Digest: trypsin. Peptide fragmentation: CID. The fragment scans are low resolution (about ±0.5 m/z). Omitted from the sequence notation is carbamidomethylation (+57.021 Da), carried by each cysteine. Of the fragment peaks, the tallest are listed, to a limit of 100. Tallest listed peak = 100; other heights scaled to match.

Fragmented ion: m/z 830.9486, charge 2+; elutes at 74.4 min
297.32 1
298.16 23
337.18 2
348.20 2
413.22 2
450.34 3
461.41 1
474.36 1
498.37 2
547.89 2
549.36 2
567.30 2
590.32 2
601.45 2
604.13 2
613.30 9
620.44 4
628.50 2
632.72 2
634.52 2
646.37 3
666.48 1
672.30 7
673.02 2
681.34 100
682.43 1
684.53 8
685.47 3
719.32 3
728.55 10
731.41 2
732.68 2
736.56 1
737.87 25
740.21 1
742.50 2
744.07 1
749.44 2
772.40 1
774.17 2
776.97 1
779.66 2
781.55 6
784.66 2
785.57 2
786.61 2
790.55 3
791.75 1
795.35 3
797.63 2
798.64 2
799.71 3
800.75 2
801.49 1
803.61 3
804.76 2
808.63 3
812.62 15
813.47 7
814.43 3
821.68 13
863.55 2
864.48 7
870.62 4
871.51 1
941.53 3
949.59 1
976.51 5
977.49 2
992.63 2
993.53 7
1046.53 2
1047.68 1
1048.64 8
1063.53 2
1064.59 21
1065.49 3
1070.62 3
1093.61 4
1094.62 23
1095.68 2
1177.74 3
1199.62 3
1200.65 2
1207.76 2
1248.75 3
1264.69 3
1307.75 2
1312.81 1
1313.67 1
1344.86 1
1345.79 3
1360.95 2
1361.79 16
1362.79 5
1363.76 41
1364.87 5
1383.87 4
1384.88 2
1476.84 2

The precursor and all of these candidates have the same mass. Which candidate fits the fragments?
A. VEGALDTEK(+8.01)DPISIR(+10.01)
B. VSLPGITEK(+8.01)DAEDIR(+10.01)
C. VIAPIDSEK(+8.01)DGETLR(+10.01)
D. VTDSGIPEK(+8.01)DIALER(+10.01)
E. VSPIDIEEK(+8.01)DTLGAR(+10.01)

Select B (VSLPGITEK(+8.01)DAEDIR(+10.01)).

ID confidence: firm, 99%
Marked peaks: [(298.16, "y2+"), (613.30, "y5+"), (681.34, "y12++"), (728.55, "y6+"), (737.87, "y13++"), (781.55, "y14++"), (797.63, "b8+"), (821.68, "p-H2O++"), (864.48, "y7+"), (976.51, "y8-NH3+"), (977.49, "y8-NH3+ 13C"), (993.53, "y8+"), (1048.64, "b10+"), (1094.62, "y9+"), (1095.68, "y9+ 13C"), (1207.76, "y10+"), (1248.75, "b12+"), (1264.69, "y11+"), (1345.79, "b13-H2O+"), (1361.79, "y12+"), (1362.79, "y12+ 13C"), (1363.76, "b13+"), (1364.87, "b13+ 13C")]